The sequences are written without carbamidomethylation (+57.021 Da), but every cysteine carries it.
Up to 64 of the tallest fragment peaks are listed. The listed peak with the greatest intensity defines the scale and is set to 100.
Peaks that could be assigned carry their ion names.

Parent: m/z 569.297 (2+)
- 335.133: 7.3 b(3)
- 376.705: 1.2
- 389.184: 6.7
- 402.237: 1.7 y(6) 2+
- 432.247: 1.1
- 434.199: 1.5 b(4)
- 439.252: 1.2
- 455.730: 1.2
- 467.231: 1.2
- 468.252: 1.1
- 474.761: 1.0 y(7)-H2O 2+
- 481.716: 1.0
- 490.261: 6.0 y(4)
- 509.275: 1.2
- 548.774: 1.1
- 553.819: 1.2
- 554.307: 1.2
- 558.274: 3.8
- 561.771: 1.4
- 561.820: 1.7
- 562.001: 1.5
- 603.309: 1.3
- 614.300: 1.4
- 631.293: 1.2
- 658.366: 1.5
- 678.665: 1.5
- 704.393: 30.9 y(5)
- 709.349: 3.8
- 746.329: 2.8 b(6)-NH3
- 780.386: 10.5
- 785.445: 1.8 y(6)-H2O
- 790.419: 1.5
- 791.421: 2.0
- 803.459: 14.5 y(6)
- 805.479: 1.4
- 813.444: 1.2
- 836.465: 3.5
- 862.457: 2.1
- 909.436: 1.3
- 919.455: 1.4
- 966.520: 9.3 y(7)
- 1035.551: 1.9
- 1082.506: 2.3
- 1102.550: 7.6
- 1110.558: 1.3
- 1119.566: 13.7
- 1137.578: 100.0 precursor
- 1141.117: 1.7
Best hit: GNYVK(+86.04)DLSR
Reliability: strong, 90%
PTMs: hydroxyisobutyrylation on K5; Theoretical neutral mass: 1136.5826 Da; Intensity explained: 66%; Cleavages seen: 4 of 8; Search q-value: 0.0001; Residues the ladder does not order: G1-N2, D6-R9

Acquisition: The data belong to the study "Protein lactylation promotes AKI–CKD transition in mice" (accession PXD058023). Sample organism: Mus musculus. The sample: material: kidney. The digestion used trypsin. The peptides were measured on timsTOF Pro. Multiply charged fragments may be listed at their singly charged m/z, since the data were charge-deconvoluted.